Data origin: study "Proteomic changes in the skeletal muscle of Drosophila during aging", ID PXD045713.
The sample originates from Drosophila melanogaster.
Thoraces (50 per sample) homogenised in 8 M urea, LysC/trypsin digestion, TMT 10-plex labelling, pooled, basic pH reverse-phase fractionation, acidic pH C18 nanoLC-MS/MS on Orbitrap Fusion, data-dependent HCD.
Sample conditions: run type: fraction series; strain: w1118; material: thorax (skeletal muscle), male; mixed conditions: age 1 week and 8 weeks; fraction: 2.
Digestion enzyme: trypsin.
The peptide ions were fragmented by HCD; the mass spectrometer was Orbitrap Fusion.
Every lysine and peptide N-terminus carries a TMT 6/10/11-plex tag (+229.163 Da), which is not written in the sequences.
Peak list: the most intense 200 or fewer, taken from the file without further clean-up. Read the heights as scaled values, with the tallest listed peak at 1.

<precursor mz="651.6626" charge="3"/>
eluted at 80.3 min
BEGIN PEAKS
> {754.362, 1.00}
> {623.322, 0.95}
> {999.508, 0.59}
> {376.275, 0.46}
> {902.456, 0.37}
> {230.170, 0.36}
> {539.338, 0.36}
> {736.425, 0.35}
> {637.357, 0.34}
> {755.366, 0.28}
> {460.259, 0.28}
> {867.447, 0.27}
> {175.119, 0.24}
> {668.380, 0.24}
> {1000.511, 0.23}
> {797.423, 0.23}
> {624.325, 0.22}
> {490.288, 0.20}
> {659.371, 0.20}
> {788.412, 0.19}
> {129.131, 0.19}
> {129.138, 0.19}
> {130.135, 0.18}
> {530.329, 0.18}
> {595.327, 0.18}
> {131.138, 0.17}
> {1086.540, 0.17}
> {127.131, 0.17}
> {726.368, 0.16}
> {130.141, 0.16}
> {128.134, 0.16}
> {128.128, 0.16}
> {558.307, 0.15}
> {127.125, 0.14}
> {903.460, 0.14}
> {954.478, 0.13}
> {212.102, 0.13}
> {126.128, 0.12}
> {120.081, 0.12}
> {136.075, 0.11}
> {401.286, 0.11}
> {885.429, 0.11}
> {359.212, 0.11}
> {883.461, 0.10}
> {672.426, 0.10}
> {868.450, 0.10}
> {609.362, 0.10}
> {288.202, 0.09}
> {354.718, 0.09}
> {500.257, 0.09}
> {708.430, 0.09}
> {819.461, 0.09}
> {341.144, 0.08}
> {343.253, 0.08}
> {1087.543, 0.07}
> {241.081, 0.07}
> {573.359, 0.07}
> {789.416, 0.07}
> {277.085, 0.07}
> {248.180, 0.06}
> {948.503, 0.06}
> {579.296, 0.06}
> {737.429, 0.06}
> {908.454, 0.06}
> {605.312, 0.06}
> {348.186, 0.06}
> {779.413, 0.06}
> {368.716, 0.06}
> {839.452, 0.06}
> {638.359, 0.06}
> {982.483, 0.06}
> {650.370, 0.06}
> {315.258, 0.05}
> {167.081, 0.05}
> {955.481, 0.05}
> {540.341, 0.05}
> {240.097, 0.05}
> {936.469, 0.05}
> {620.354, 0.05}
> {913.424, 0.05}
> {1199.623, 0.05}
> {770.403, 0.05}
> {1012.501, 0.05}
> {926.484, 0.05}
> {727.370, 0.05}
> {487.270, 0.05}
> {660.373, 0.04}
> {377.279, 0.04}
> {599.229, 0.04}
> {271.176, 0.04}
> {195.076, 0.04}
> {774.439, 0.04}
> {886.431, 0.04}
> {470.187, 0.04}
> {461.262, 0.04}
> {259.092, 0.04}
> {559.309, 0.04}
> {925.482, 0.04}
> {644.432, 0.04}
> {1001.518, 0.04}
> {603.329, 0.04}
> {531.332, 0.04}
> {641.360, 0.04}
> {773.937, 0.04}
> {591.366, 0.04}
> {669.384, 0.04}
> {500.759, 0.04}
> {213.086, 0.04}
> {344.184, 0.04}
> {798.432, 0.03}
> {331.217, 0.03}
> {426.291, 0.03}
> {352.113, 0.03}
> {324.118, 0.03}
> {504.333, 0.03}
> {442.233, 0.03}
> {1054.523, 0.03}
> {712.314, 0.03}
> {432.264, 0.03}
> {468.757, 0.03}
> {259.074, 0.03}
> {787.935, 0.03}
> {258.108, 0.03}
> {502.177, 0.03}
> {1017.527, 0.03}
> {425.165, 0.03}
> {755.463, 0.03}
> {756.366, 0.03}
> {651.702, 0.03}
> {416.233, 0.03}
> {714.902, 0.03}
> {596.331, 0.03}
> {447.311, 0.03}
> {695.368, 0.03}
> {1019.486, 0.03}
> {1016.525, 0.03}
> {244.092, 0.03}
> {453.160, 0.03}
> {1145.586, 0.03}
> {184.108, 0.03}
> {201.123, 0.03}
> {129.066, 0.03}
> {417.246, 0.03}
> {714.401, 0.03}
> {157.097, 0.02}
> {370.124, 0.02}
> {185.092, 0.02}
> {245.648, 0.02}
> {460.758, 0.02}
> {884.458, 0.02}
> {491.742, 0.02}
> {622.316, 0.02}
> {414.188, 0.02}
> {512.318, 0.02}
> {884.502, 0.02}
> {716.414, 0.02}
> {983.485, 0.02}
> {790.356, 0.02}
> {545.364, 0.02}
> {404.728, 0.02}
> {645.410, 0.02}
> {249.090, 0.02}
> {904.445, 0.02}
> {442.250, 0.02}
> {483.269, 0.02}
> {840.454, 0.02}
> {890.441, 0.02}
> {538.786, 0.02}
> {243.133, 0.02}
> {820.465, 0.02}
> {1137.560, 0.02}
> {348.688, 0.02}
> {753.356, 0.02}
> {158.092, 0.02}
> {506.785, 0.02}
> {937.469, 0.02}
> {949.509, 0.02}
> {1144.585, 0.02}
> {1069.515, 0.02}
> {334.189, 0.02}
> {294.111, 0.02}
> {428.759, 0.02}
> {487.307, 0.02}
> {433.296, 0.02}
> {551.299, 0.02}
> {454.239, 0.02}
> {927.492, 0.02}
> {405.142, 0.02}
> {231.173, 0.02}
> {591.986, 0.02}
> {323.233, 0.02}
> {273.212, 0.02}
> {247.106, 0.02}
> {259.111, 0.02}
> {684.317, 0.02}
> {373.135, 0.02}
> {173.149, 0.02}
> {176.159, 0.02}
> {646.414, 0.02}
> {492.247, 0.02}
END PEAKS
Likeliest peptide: ETYMLSPNEEELIR
Reliability: secure, 99%
Other possibilities: none found
Modified residues: only the fixed ones; Chemical formula: C82[13C]4H138N19[15N]O29S; Calculated monoisotopic mass: 1951.9764 Da; Precursor error: -5.3 ppm; Cleavages seen: 13 of 13; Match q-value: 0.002; Species: Drosophila melanogaster
Peak labels: 126.13 tag reporter; 127.13 tag reporter; 127.13 tag reporter; 128.13 tag reporter; 128.13 tag reporter; 129.13 tag reporter; 129.14 tag reporter; 130.14 tag reporter; 130.14 tag reporter; 131.14 tag reporter; 136.08 imm(Y); 157.10 int. SP-CO; 158.09 y1-NH3; 167.08 int. SP-H2O; 175.12 y1; 184.11 int. PN-CO; 185.09 int. SP; 201.12 int. LS; 212.10 int. PN; 230.17 intact tag; 231.17 intact tag iso1; 241.08 int. EE-H2O; 243.13 int. EL; 244.09 int. NE; 259.09 int. EE; 271.18 y2-NH3; 288.20 y2; 331.22 a1; 341.14 int. PNE; 359.21 b1; 373.14 int. NEE; 401.29 y3; 432.26 a2; 442.25 b2-H2O; 460.26 b2; 461.26 b2 iso1; 470.19 int. PNEE; 491.74 y8-NH3^2; 492.25 y8-NH3^2 iso1; 500.26 y8^2; 500.76 y8^2 iso1; 502.18 int. NEEE; 512.32 y4-H2O; 530.33 y4; 531.33 y4 iso1; 595.33 a3; 596.33 a3 iso1; 599.23 int. PNEEE; 605.31 b3-H2O; 623.32 b3; 624.33 b3 iso1; 641.36 y5-H2O; 659.37 y5; 660.37 y5 iso1; 712.31 int. PNEEEL; 726.37 a4; 727.37 a4 iso1; 754.36 b4; 755.37 b4 iso1; 756.37 b4 iso2; 770.40 y6-H2O; 788.41 y6; 789.42 y6 iso1; 839.45 a5; 840.45 a5 iso1; 867.45 b5; 868.45 b5 iso1; 885.43 y7-NH3; 886.43 y7-NH3 iso1; 902.46 y7; 903.46 y7 iso1; 926.48 a6; 927.49 a6 iso1; 936.47 b6-H2O; 937.47 b6-H2O iso1; 954.48 b6; 955.48 b6 iso1; 982.48 y8-NH3; 983.49 y8-NH3 iso1; 999.51 y8; 1000.51 y8 iso1; 1001.52 y8 iso2; 1069.52 y9-NH3; 1086.54 y9; 1087.54 y9 iso1; 1199.62 y10